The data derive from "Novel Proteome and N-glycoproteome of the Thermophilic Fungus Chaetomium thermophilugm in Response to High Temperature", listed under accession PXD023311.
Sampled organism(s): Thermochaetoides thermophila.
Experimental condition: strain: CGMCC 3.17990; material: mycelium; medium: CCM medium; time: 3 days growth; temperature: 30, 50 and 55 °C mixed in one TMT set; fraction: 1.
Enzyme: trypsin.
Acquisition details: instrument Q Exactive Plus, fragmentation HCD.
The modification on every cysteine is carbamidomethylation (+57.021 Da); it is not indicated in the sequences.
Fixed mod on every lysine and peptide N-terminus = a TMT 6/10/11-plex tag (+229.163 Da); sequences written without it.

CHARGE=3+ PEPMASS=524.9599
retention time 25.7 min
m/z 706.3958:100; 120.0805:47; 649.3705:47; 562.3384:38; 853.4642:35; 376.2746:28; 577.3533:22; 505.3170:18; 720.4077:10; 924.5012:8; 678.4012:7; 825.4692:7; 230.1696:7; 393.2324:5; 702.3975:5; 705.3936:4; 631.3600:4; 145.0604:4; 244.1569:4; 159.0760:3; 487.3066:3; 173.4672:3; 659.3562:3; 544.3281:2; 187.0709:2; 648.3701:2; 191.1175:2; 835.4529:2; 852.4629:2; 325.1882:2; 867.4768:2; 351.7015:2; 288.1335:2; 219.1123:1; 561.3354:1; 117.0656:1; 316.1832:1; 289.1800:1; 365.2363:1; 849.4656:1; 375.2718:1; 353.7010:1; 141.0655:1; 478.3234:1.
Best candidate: YLAEFASGEK
How sure: 0.99
Modified residues: only the fixed ones
Precursor error: -1.4 ppm
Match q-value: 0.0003
Protein: 14-3-3 domain-containing protein (CTHT_0054160, G0SBN0)
Location: 132-141
Protein's organism: Chaetomium thermophilum
Measured neutral mass: 1571.858 Da
Peaks accounted for: 117.0656 (int(SG-CO)); 120.0805 (immonium F); 141.0655 (int(AS-H2O)); 145.0604 (int(SG)); 159.0760 (int(AS)); 187.0709 (int(GE)); 191.1175 (int(FA-CO)); 219.1123 (int(FA)); 230.1696 (whole tag); 244.1569 (y2-H2O(2+)); 316.1832 (y4-H2O(2+)); 325.1882 (y4(2+)); 351.7015 (y5-H2O(2+)); 365.2363 (a1); 376.2746 (y1); 393.2324 (b1); 478.3234 (a2); 487.3066 (y2-H2O); 505.3170 (y2); 544.3281 (y3-H2O); 562.3384 (y3); 577.3533 (b3); 631.3600 (y4-H2O); 649.3705 (y4); 678.4012 (a4); 702.3975 (y5-H2O); 706.3958 (b4); 720.4077 (y5); 825.4692 (a5); 835.4529 (b5-H2O); 849.4656 (y6-H2O); 853.4642 (b5); 867.4768 (y6); 924.5012 (b6)